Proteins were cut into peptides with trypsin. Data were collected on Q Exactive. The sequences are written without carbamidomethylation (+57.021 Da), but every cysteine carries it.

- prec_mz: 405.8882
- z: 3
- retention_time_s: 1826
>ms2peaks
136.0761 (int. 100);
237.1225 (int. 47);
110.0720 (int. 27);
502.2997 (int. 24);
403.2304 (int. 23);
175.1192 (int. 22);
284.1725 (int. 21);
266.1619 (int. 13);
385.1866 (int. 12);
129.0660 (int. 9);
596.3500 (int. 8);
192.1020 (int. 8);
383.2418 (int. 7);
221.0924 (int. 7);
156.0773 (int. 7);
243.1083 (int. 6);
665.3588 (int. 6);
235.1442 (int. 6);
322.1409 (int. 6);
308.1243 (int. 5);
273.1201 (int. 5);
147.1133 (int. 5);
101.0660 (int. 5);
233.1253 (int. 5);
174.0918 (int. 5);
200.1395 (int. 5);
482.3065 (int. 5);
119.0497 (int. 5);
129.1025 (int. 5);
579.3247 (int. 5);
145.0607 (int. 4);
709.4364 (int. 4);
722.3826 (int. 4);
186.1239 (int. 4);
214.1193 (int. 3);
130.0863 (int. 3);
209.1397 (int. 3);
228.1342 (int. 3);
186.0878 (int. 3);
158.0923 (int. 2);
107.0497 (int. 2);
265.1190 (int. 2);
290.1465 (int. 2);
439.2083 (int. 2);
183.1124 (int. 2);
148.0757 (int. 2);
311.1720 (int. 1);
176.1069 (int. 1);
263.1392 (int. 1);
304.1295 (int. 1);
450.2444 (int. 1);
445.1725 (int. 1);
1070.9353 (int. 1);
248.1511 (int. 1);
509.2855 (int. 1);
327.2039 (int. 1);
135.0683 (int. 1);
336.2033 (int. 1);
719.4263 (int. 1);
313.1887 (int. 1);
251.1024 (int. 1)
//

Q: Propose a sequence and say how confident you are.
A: TYGANINVVHK
Chance of being right: 99%

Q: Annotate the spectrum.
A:
147.11,y1
284.17,y2
383.24,y3
482.31,y4
596.35,y5
709.44,y6
265.12,b2
322.14,b3
129.10,y1-H2O
130.09,y1-NH3
266.16,y2-H2O
579.32,y5-NH3
304.13,b3-H2O
237.12,a2
129.07,int GA
158.09,int AN-CO
186.09,int AN
186.12,int NV-CO
200.14,int NI-CO
214.12,int NV
221.09,int YG
228.13,int NI
243.11,int GAN
313.19,int NVV
327.20,int INV
336.20,int VVH
450.24,int NVVH
110.07,imm. H
136.08,imm. Y
Likely also present: SGYVLDR, charge 2, m/z 405.21; its peaks: b2 145.06, y1 175.12, y2 290.15, b3 308.12, y3 403.23, y4 502.30, y5 665.36, y6 722.38